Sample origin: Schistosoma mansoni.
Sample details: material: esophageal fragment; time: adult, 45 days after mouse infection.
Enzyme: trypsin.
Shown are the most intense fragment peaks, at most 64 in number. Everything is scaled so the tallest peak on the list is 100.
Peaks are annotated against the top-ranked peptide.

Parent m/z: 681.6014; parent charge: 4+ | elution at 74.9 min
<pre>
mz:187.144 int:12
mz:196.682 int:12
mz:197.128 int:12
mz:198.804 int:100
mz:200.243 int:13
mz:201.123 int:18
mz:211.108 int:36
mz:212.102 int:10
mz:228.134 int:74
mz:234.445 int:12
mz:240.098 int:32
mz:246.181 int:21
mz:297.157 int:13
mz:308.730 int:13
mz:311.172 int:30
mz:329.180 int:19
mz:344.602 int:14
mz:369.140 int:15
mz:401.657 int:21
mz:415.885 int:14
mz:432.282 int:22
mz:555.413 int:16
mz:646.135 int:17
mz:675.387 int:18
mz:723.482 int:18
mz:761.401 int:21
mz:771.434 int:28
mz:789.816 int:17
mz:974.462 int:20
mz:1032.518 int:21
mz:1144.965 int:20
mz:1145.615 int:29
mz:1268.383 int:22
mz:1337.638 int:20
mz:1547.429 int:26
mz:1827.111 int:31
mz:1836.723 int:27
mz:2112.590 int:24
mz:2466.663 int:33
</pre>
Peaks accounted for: y2 at 246.18; y4 at 432.28; y7 at 761.40; b2 at 228.13; b3 at 329.18; y12-H2O at 1337.64; b2-NH3 at 211.11; b3-H2O at 311.17
Peptide candidates:
1) LNTVQQELDTLIHRADDEAESVVK [60%]